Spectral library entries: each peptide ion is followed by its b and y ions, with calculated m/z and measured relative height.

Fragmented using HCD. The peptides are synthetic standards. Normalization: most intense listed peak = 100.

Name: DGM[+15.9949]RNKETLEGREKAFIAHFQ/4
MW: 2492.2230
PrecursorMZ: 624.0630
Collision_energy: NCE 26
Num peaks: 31
147.076 65 y1
294.145 34 y2
320.091 2 b3
359.669 3 b6++
417.219 2 y7++
424.190 24 b7++
431.204 6 y3
474.714 5 b8++
481.266 2 y8++
502.241 6 y4
531.256 6 b9++
549.626 6 y14+++
554.274 3 b14+++
577.953 4 b15+++
590.235 3 b5
592.641 5 y15+++
615.325 26 y5
623.838 100 y10++
626.976 10 b16+++
652.349 13 y11++
664.670 4 b17+++
716.870 16 y12++
718.330 8 b6
734.036 52 b19+++
762.393 8 y6
773.412 21 y13++
774.399 7 y19+++
783.059 23 b20+++
823.936 27 y14++
830.907 6 b14++
888.457 11 y15++

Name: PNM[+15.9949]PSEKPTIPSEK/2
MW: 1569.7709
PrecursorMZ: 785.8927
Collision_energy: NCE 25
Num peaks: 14
147.113 7 y1
212.103 13 b2
359.138 45 b3
460.240 100 y4
606.827 4 y11++
672.266 12 b6
680.345 26 y12++
712.840 6 b13++
737.366 17 y13++
771.425 24 y7
800.361 11 b7
899.520 11 y8
1111.545 52 b10
1212.647 47 y11

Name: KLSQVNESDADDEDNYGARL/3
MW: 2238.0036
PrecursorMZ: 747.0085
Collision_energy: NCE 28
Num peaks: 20
132.102 6 y1
242.186 13 b2
288.203 22 y2
329.218 12 b3
359.240 16 y3
416.262 100 y4
457.277 16 b4
501.249 13 b9++
556.345 37 b5
579.325 65 y5
670.388 24 b6
693.368 48 y6
799.431 32 b7
808.395 65 y7
886.463 13 b8
937.437 30 y8
1001.490 46 b9
1052.464 30 y9
1072.527 17 b10
1167.491 24 y10

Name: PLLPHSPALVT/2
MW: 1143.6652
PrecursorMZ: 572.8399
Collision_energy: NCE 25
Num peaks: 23
120.066 15 y1
211.144 18 b2
219.134 25 y2
323.190 1 b6++
324.228 12 b3
332.218 1 y3
371.716 1 b7++
407.235 26 b8++
421.281 1 b4
463.777 100 b9++
500.308 5 y5
513.311 45 b10++
558.340 4 b5
587.340 2 y6
645.372 7 b6
724.399 1 y7
742.425 1 b7
813.462 17 b8
821.452 13 y8
926.546 95 b9
934.536 9 y9
1025.614 17 b10
1047.620 2 y10

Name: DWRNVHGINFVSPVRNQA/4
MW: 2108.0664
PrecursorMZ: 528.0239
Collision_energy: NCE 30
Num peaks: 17
342.693 26 y6++
386.209 8 y7++
404.696 4 b6++
433.207 9 b7++
475.906 10 b12+++
488.258 5 y4
489.749 17 b8++
546.770 99 b9++
587.326 10 y5
620.305 100 b10++
669.839 14 b11++
671.326 4 b5
684.379 57 y6
713.355 5 b12++
771.411 62 y7
808.385 7 b6
978.490 2 b8

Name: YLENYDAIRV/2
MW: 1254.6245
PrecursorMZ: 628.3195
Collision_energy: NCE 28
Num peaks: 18
118.086 1 y1
274.187 11 y2
277.155 33 b2
368.703 1 y6++
387.271 5 y3
406.197 6 b3
458.309 14 y4
490.246 1 y8++
520.240 3 b4
546.788 2 y9++
569.780 1 b9++
573.336 28 y5
683.304 2 b5
736.399 23 y6
850.442 45 y7
869.368 1 b7
979.484 100 y8
1092.568 13 y9

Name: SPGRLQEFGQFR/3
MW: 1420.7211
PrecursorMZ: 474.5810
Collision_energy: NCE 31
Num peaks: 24
175.119 7 y1
185.092 5 b2
199.611 1 b4++
256.153 1 b5++
320.182 2 b6++
322.187 7 y2
327.672 3 y5++
384.704 3 b7++
398.215 2 b4
450.246 6 y3
507.267 52 y4
511.299 2 b5
590.815 3 y9++
619.325 100 y10++
624.312 1 b11++
639.357 6 b6
654.336 29 y5
667.852 45 y11++
768.400 9 b7
783.378 14 y6
911.437 2 y7
915.468 1 b8
972.490 1 b9
1024.521 3 y8